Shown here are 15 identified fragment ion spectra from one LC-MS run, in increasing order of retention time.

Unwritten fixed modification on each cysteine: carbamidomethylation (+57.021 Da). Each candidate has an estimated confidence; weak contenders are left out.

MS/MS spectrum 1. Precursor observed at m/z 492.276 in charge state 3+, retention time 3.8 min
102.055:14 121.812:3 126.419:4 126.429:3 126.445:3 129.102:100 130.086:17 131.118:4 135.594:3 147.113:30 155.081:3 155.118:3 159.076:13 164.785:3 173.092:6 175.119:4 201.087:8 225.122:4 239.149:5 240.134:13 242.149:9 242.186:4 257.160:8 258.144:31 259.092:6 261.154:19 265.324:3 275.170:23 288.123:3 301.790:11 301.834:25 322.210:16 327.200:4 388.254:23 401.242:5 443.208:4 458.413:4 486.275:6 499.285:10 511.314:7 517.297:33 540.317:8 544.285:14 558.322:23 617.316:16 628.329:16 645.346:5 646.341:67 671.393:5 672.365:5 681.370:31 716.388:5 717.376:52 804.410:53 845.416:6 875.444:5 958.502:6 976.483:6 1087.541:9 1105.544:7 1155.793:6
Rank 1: LKKETASAEELQK, probability 0.99
Peak assignments:
  147.113 y1
  275.170 y2
  388.254 y3
  517.297 y4
  646.341 y5
  717.376 y6
  804.410 y7
  875.444 y8
  976.483 y9
  1105.544 y10
  617.316 y11²⁺
  681.370 y12²⁺
  242.186 b2
  958.502 b9
  544.285 b10²⁺
  129.102 y1-H2O
  130.086 y1-NH3
  257.160 y2-H2O
  258.144 y2-NH3
  499.285 y4-H2O
  628.329 y5-H2O
  672.365 y12-H2O²⁺
  327.200 b6-H2O²⁺
  486.275 parent-H2O³⁺
  155.081 internal-TA-H2O
  159.076 internal-AS
  173.092 internal-TA
  201.087 internal-AE
  242.149 internal-LQ
  259.092 internal-EE
  102.055 immonium E

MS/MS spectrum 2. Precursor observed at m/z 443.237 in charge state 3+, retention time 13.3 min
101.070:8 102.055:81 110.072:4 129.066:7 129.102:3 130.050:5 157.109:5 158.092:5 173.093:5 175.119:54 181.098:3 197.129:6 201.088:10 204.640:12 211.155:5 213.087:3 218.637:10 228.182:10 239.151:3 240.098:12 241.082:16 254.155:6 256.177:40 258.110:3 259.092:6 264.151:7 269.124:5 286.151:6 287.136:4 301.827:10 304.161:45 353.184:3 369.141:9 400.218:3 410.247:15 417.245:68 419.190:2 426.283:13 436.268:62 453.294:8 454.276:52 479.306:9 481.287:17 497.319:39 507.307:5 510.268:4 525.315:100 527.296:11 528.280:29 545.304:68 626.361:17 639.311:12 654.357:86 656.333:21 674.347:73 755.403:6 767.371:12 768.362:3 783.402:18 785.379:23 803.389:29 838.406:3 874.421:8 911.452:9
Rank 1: RVPTAEEQLER, probability 0.99
Peak assignments:
  175.119 y1
  304.161 y2
  417.245 y3
  545.304 y4
  674.347 y5
  803.389 y6
  874.421 y7
  256.177 b2
  454.276 b4
  525.315 b5
  654.357 b6
  783.402 b7
  911.452 b8
  157.109 y1-H2O
  158.092 y1-NH3
  286.151 y2-H2O
  287.136 y2-NH3
  400.218 y3-NH3
  527.296 y4-H2O
  528.280 y4-NH3
  264.151 y4-H2O²⁺
  656.333 y5-H2O
  785.379 y6-H2O
  239.151 b2-NH3
  436.268 b4-H2O
  218.637 b4-H2O²⁺
  507.307 b5-H2O
  254.155 b5-H2O²⁺
  228.182 a2
  426.283 a4
  497.319 a5
  626.361 a6
  755.403 a7
  173.093 internal-TA
  197.129 internal-VP
  201.088 internal-AE
  240.098 internal-EQ-H2O
  241.082 internal-EE-H2O
  258.110 internal-EQ
  259.092 internal-EE
  101.070 immonium Q
  102.055 immonium E

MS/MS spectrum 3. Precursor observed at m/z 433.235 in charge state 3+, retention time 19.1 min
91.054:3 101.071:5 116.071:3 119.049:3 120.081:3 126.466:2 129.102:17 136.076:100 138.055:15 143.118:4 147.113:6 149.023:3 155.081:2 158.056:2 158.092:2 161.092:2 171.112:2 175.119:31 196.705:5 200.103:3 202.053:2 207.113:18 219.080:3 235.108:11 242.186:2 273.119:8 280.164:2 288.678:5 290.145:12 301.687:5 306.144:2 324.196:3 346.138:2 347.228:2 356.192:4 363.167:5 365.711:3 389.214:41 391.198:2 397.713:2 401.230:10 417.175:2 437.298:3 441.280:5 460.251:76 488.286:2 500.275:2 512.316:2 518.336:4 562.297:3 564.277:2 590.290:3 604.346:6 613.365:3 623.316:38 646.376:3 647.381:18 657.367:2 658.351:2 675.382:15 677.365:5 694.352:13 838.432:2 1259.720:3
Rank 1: LKQAYAYAVDR, probability 0.98
Peak assignments:
  175.119 y1
  290.145 y2
  389.214 y3
  460.251 y4
  623.316 y5
  694.352 y6
  242.186 b2
  441.280 b4
  604.346 b5
  675.382 b6
  562.297 b10²⁺
  158.092 y1-NH3
  273.119 y2-NH3
  657.367 b6-H2O
  658.351 b6-NH3
  143.118 internal-AV-CO
  171.112 internal-AV
  200.103 internal-QA
  207.113 internal-AY-CO
  235.108 internal-AY
  306.144 internal-AYA
  363.167 internal-QAY
  101.071 immonium Q
  136.076 immonium Y

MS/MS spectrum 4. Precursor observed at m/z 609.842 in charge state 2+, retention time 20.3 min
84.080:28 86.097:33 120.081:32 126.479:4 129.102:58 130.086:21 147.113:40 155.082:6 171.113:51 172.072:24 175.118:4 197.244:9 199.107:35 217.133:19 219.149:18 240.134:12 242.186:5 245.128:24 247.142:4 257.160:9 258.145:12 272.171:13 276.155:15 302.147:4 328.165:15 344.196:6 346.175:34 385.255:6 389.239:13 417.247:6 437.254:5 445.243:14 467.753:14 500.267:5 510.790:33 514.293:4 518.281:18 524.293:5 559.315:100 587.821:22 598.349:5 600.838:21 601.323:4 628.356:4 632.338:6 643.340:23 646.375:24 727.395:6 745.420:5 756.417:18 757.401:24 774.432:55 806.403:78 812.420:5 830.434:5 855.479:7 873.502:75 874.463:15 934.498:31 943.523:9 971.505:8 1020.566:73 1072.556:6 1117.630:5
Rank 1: TPFVQKELEK, probability 0.99
Peak assignments:
  147.113 y1
  276.155 y2
  389.239 y3
  518.281 y4
  646.375 y5
  774.432 y6
  873.502 y7
  437.254 y7²⁺
  1020.566 y8
  510.790 y8²⁺
  1117.630 y9
  559.315 y9²⁺
  199.107 b2
  346.175 b3
  445.243 b4
  830.434 b7
  943.523 b8
  1072.556 b9
  129.102 y1-H2O
  130.086 y1-NH3
  258.145 y2-H2O
  500.267 y4-H2O
  756.417 y6-H2O
  757.401 y6-NH3
  328.165 b3-H2O
  171.113 a2
  417.247 a4
  600.838 parent-H2O²⁺
  601.323 parent-NH3²⁺
  217.133 internal-PF-CO
  219.149 internal-FV-CO
  245.128 internal-PF
  247.142 internal-FV
  257.160 internal-QK
  344.196 internal-PFV
  84.080 immonium K-NH3
  86.097 immonium L/I
  120.081 immonium F
Looks chimeric with: GNIKYEEIPR, 2+, precursor 609.83. Ions: b2 172.072, y1 175.118, y2 272.171, y3 385.255, y4 514.293, y5 643.340, y6 806.403, y7 934.498

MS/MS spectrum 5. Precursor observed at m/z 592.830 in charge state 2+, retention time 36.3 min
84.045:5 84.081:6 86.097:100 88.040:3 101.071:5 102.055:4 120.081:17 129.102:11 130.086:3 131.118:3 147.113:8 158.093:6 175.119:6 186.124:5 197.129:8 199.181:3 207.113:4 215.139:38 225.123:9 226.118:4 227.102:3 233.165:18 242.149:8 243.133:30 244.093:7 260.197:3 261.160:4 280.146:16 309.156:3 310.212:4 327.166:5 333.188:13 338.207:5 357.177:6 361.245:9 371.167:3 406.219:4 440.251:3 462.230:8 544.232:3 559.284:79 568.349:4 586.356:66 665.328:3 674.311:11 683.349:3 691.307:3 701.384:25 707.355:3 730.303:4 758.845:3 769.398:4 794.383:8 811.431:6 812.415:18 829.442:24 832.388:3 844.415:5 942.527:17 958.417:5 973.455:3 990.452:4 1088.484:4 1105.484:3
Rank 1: ELIQDPQTLK, probability 0.99
Peak assignments:
  147.113 y1
  260.197 y2
  361.245 y3
  586.356 y5
  701.384 y6
  829.442 y7
  942.527 y8
  243.133 b2
  129.102 y1-H2O
  130.086 y1-NH3
  568.349 y5-H2O
  811.431 y7-H2O
  812.415 y7-NH3
  406.219 y7-H2O²⁺
  225.123 b2-H2O
  338.207 b3-H2O
  102.055 a1
  215.139 a2
  226.118 internal-PQ
  242.149 internal-IQ
  244.093 internal-QD
  309.156 internal-PQT-H2O
  327.166 internal-PQT
  357.177 internal-IQD
  440.251 internal-PQTL
  84.045 immonium E-H2O
  84.081 immonium K-NH3
  86.097 immonium L/I
  88.040 immonium D
  101.071 immonium Q
Looks chimeric with: IFGKNEDEGLDPEASR, 3+, precursor 592.95. Ions: y1 175.119, b2 261.160, y3 333.188, y4 462.230, y5 559.284, y6 674.311, y8 844.415, y9 973.455, b9 990.452, y10 1088.484

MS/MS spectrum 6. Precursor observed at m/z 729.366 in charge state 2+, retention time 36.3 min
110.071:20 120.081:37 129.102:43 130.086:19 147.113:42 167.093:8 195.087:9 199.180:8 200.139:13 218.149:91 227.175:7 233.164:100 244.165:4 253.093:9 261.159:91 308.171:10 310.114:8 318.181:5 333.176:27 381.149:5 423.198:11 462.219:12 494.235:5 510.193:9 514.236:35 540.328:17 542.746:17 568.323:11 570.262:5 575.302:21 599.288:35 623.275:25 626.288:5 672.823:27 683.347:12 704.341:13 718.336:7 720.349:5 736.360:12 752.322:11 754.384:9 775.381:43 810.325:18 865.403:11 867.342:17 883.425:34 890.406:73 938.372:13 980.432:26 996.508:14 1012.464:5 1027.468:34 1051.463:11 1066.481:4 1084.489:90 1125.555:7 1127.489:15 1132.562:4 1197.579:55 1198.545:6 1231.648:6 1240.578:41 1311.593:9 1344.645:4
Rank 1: IFLGHDAELEDAK, probability 0.99
Peak assignments:
  147.113 y1
  218.149 y2
  333.176 y3
  462.219 y4
  575.302 y5
  704.341 y6
  775.381 y7
  890.406 y8
  1027.468 y9
  514.236 y9²⁺
  1084.489 y10
  542.746 y10²⁺
  1197.579 y11
  599.288 y11²⁺
  1344.645 y12
  672.823 y12²⁺
  261.159 b2
  568.323 b5
  683.347 b6
  754.384 b7
  883.425 b8
  996.508 b9
  1125.555 b10
  1240.578 b11
  129.102 y1-H2O
  130.086 y1-NH3
  200.139 y2-H2O
  1066.481 y10-H2O
  233.164 a2
  540.328 a5
  167.093 internal-GH-CO
  195.087 internal-GH
  253.093 internal-HD
  308.171 internal-LGH
  310.114 internal-GHD
  318.181 internal-FLG
  381.149 internal-GHDA
  423.198 internal-LGHD
  110.071 immonium H
  120.081 immonium F

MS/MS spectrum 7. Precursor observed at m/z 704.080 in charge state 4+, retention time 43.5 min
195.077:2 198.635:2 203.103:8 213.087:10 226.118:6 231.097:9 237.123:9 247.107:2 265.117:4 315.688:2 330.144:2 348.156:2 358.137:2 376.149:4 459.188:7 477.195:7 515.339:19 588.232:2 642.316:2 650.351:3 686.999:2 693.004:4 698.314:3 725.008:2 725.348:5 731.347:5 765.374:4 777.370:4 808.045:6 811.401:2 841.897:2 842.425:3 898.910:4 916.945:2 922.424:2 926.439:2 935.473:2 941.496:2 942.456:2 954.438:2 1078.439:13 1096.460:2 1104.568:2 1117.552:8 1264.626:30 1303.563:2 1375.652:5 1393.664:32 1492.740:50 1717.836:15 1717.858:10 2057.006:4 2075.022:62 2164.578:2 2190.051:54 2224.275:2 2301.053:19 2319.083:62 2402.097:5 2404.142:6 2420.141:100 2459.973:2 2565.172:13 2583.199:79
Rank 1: ETYTEDSRNPQVEFGTAEEDALRR, probability 0.99
Peak assignments:
  515.339 y4
  315.688 y5²⁺
  1117.552 y10
  1264.626 y11
  1393.664 y12
  1492.740 y13
  1717.858 y15
  2075.022 y18
  2190.051 y19
  2319.083 y20
  2420.141 y21
  2583.199 y22
  231.097 b2
  1096.460 b9
  942.456 y8-NH3
  1375.652 y12-H2O
  2057.006 y18-H2O
  2301.053 y20-H2O
  2565.172 y22-H2O
  213.087 b2-H2O
  376.149 b3-H2O
  477.195 b4-H2O
  1078.439 b9-H2O
  1303.563 b11-H2O
  203.103 a2
  226.118 internal-PQ
  237.123 internal-TY-CO
  247.107 internal-TY-H2O
  265.117 internal-TY

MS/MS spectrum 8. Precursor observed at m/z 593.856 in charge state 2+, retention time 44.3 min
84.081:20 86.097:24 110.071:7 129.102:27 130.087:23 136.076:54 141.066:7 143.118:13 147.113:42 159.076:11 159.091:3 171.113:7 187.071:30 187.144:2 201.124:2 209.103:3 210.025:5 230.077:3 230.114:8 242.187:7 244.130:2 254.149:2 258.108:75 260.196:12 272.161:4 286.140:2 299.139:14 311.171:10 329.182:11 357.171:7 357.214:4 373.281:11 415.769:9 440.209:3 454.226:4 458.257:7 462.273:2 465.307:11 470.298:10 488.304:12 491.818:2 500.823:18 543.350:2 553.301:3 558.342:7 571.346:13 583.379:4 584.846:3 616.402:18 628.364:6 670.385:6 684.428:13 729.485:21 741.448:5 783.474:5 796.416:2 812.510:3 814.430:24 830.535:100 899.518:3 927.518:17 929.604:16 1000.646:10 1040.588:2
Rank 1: KDELKEAILK, probability 0.90
Peak assignments:
  147.113 y1
  260.196 y2
  373.281 y3
  244.130 b2
  814.430 b7
  927.518 b8
  1040.588 b9
  129.102 y1-H2O
  130.087 y1-NH3
  242.187 y2-H2O
  684.428 y6-NH3
  796.416 b7-H2O
  899.518 a8
  584.846 parent-H2O²⁺
  311.171 internal-KEA-H2O
  329.182 internal-KEA
  84.081 immonium K-NH3
  86.097 immonium L/I

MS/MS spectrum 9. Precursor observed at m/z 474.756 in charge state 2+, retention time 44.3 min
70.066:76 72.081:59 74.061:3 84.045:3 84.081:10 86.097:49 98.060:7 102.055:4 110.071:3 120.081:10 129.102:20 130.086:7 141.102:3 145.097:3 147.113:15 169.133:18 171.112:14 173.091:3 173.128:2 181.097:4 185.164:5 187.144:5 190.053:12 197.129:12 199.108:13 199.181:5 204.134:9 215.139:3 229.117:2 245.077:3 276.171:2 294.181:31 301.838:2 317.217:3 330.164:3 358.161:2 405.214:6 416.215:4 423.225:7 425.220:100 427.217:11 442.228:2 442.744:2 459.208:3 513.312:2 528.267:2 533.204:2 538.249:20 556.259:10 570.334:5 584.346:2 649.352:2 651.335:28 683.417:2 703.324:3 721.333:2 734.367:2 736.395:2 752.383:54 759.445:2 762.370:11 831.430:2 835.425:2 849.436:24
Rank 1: VPTLDEFK, probability 0.99
Peak assignments:
  147.113 y1
  294.181 y2
  423.225 y3
  538.249 y4
  651.335 y5
  752.383 y6
  849.436 y7
  425.220 y7²⁺
  197.129 b2
  129.102 y1-H2O
  130.086 y1-NH3
  276.171 y2-H2O
  405.214 y3-H2O
  734.367 y6-H2O
  831.430 y7-H2O
  416.215 y7-H2O²⁺
  169.133 a2
  171.112 internal-PT-CO
  181.097 internal-PT-H2O
  187.144 internal-TL-CO
  199.108 internal-PT
  215.139 internal-TL
  229.117 internal-LD
  245.077 internal-DE
  330.164 internal-TLD
  358.161 internal-LDE
  427.217 internal-PTLD
  459.208 internal-TLDE
  556.259 internal-PTLDE
  70.066 immonium P
  72.081 immonium V
  74.061 immonium T
  84.045 immonium E-H2O
  84.081 immonium K-NH3
  86.097 immonium L/I
  102.055 immonium E
  120.081 immonium F

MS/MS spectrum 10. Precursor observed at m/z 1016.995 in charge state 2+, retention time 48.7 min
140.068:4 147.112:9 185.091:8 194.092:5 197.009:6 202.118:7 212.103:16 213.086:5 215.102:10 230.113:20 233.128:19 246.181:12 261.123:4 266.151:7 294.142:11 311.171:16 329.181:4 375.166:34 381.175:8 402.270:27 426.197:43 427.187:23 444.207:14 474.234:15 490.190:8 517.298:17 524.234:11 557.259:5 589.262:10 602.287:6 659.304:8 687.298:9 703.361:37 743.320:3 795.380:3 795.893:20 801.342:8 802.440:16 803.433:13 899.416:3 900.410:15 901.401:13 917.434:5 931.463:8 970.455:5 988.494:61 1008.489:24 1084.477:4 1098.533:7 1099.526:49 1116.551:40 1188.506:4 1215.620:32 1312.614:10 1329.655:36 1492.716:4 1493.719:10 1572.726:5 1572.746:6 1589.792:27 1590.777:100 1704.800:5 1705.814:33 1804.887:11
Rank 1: QTVDPYNVQGEVGEDGVVK, probability 0.99
Peak assignments:
  147.112 y1
  246.181 y2
  402.270 y4
  517.298 y5
  703.361 y7
  931.463 y9
  988.494 y10
  1116.551 y11
  1215.620 y12
  1329.655 y13
  1492.716 y14
  1589.792 y15
  1704.800 y16
  230.113 b2
  329.181 b3
  444.207 b4
  917.434 b8
  1098.533 y11-H2O
  1099.526 y11-NH3
  1572.746 y15-NH3
  212.103 b2-H2O
  213.086 b2-NH3
  311.171 b3-H2O
  426.197 b4-H2O
  524.234 b5-NH3
  687.298 b6-NH3
  801.342 b7-NH3
  899.416 b8-H2O
  900.410 b8-NH3
  1312.614 b12-H2O
  202.118 a2
  1008.489 parent-NH3²⁺
  215.102 internal-VD
  233.128 internal-PY-CO
  261.123 internal-PY
  375.166 internal-PYN
  474.234 internal-PYNV
  490.190 internal-DPYN

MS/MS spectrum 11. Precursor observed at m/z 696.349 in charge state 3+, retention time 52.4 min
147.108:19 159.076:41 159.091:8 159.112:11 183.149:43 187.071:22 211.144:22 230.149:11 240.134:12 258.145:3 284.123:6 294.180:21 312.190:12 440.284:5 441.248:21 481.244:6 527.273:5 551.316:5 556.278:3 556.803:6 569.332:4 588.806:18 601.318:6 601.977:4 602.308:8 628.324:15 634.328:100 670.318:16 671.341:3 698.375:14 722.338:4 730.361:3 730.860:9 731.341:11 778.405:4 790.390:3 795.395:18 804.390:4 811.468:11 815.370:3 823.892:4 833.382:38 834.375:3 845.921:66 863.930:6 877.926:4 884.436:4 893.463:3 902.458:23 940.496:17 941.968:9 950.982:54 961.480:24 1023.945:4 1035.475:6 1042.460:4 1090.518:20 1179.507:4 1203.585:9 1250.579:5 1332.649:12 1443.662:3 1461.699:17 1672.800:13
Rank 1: GEPLTKEEIEKYNDFFK, probability 0.99
Peak assignments:
  294.180 y2
  441.248 y3
  556.278 y4
  670.318 y5
  833.382 y6
  961.480 y7
  481.244 y7²⁺
  1090.518 y8
  1203.585 y9
  602.308 y9²⁺
  1332.649 y10
  1461.699 y11
  731.341 y11²⁺
  795.395 y12²⁺
  845.921 y13²⁺
  902.458 y14²⁺
  601.977 y14³⁺
  950.982 y15²⁺
  634.328 y15³⁺
  187.071 b2
  284.123 b3
  884.436 b8
  823.892 b14²⁺
  815.370 y6-H2O
  1443.662 y11-H2O
  722.338 y11-H2O²⁺
  1672.800 y13-H2O
  893.463 y14-H2O²⁺
  941.968 y15-H2O²⁺
  159.076 a2
  183.149 internal-PL-CO
  211.144 internal-PL
  230.149 internal-TK
  240.134 internal-KE-H2O
  258.145 internal-KE
  312.190 internal-PLT
  440.284 internal-PLTK
  569.332 internal-PLTKE
  698.375 internal-PLTKEE

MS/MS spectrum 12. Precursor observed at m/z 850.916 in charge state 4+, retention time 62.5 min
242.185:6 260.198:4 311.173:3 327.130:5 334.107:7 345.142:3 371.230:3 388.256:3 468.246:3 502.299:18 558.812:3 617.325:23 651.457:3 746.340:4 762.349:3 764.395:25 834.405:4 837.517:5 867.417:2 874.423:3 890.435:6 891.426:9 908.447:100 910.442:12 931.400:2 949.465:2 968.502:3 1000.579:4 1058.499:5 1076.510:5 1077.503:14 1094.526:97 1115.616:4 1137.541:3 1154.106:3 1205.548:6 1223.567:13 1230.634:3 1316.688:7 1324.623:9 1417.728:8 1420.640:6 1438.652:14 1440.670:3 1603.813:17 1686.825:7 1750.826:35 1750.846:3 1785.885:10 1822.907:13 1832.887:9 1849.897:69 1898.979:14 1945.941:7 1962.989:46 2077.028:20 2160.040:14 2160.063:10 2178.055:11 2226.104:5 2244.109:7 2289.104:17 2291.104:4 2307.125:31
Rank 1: LKKPLAGEYDNSTGEM(+15.99)VINTEWGSFDNQLK, probability 0.99
Peak assignments:
  260.198 y2
  388.256 y3
  502.299 y4
  617.325 y5
  764.395 y6
  908.447 y8
  1094.526 y9
  1223.567 y10
  1324.623 y11
  1438.652 y12
  242.185 b2
  651.457 b6
  837.517 b8
  1000.579 b9
  1115.616 b10
  1316.688 b12
  1417.728 b13
  1603.813 b15
  1750.826 b16
  1849.897 b17
  1962.989 b18
  2077.028 b19
  2178.055 b20
  2307.125 b21
  371.230 y3-NH3
  834.405 y7-NH3
  890.435 y8-H2O
  891.426 y8-NH3
  1076.510 y9-H2O
  1077.503 y9-NH3
  1205.548 y10-H2O
  1420.640 y12-H2O
  1686.825 b16-CH4SO
  867.417 b16-NH3²⁺
  1832.887 b17-NH3
  1898.979 b18-CH4SO
  1945.941 b18-NH3
  2160.063 b20-H2O
  2289.104 b21-H2O
  327.130 internal-NTE-H2O
  334.107 internal-GEM(+15.99)
  345.142 internal-NTE
  468.246 internal-PLAGE

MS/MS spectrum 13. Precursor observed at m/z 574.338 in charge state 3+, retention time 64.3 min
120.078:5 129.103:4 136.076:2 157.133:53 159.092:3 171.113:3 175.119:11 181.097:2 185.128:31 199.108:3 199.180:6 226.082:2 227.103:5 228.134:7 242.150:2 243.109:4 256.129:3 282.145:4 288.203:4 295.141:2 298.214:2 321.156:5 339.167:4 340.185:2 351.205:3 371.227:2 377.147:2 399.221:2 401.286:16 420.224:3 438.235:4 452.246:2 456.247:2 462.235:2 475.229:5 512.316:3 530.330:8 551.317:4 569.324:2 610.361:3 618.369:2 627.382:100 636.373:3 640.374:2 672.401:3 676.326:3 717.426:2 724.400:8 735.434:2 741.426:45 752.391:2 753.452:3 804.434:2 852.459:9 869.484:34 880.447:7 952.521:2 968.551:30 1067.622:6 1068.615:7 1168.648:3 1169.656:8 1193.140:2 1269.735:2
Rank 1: AIIGPTTVVQNPEIIR, probability 0.99
Peak assignments:
  175.119 y1
  288.203 y2
  401.286 y3
  530.330 y4
  627.382 y5
  741.426 y6
  869.484 y7
  968.551 y8
  1067.622 y9
  185.128 b2
  298.214 b3
  753.452 b8
  512.316 y4-H2O
  610.361 y5-NH3
  724.400 y6-NH3
  852.459 y7-NH3
  636.373 b7-H2O
  735.434 b8-H2O
  157.133 a2
  171.113 internal-IG
  181.097 internal-PT-H2O
  199.108 internal-PT
  227.103 internal-PE
  228.134 internal-VQ
  243.109 internal-QN
  256.129 internal-GPT
  340.185 internal-PEI
  399.221 internal-PTTV

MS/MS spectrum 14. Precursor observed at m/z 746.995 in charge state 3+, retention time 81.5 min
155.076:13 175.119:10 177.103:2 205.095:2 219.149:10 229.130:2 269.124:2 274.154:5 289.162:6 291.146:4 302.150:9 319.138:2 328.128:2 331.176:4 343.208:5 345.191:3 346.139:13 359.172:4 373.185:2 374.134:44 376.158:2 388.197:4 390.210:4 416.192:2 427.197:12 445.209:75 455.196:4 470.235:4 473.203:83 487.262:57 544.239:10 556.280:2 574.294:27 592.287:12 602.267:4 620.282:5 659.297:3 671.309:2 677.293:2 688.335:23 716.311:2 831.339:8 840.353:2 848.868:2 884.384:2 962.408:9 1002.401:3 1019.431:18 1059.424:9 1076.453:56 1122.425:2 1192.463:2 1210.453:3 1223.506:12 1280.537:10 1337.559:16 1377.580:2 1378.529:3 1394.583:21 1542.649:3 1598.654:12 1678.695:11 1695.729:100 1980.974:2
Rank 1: (-17.03)-QDFVAPGFGGGFGGNCNSPTNR, probability 0.99
Peak assignments:
  175.119 y1
  289.162 y2
  390.210 y3
  487.262 y4
  574.294 y5
  688.335 y6
  962.408 y8
  1019.431 y9
  1076.453 y10
  1280.537 y12
  1337.559 y13
  1394.583 y14
  1695.729 y17
  374.134 b3
  473.203 b4
  544.239 b5
  373.185 y3-NH3
  470.235 y4-NH3
  556.280 y5-H2O
  671.309 y6-NH3
  831.339 y7-NH3
  1002.401 y9-NH3
  1059.424 y10-NH3
  1678.695 y17-NH3
  455.196 b4-H2O
  346.139 a3
  445.209 a4
  177.103 internal-GF-CO
  205.095 internal-GF
  302.150 internal-PGF
  319.138 internal-GFGG
  359.172 internal-PGFG
  376.158 internal-FGGN
  416.192 internal-PGFGG

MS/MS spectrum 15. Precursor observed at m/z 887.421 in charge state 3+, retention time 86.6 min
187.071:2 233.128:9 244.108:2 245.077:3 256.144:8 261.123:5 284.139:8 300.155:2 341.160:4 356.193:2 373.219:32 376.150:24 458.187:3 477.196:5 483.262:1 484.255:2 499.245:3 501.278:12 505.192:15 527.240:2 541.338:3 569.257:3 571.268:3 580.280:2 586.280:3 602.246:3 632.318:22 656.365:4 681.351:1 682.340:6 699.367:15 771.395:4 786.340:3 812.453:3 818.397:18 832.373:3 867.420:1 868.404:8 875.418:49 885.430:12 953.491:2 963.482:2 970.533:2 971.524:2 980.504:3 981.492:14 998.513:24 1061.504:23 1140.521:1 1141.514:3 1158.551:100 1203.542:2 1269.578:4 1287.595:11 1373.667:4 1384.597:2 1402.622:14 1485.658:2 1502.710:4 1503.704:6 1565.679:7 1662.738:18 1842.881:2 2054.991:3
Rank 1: DAIKLDDNLPYDEPWGWMQPTR, probability 0.99
Peak assignments:
  373.219 y3
  501.278 y4
  632.318 y5
  818.397 y6
  875.418 y7
  1061.504 y8
  1158.551 y9
  1287.595 y10
  1402.622 y11
  1565.679 y12
  1662.738 y13
  187.071 b2
  300.155 b3
  541.338 b5
  656.365 b6
  771.395 b7
  885.430 b8
  998.513 b9
  1373.667 b12
  1502.710 b13
  356.193 y3-NH3
  483.262 y4-H2O
  484.255 y4-NH3
  1141.514 y9-NH3
  571.268 y9-NH3²⁺
  1269.578 y10-H2O
  1384.597 y11-H2O
  867.420 b8-H2O
  868.404 b8-NH3
  980.504 b9-H2O
  981.492 b9-NH3
  1485.658 b13-NH3
  233.128 internal-PY-CO
  244.108 internal-WG
  245.077 internal-DE
  256.144 internal-PW-CO
  261.123 internal-PY
  284.139 internal-PW
  341.160 internal-PWG
  376.150 internal-PYD
  458.187 internal-LDDN
  505.192 internal-PYDE
  527.240 internal-PWGW
  602.246 internal-PYDEP
  786.340 internal-PWGWMQ
  1503.704 b13 isotope

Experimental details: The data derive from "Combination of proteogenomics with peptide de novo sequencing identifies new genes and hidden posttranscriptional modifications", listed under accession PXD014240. organism=Sordaria macrospora. Sample conditions: strain: R19027 (wild type); genotype: wild type; genome: PRJNA391581; material: mycelium; time: 7 days; medium: BMM liquid medium; method: trypsin digestion, pH 8. Enzyme used for proteolysis: trypsin.